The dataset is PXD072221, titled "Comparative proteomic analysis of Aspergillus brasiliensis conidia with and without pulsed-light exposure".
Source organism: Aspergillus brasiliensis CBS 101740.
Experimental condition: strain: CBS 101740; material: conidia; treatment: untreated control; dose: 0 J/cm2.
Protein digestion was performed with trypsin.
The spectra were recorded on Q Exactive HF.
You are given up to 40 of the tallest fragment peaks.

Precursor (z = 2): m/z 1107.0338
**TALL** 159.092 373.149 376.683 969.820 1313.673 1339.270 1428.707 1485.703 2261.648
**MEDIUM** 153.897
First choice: DAWVAGGAGDPNSGSAALNEVVR, toss-up
Neutral mass: 2212.053 Da
What each peak is:
159.092 → immonium W
373.149 → b_3+
1313.673 → y_13+
1428.707 → y_14+
1485.703 → y_15+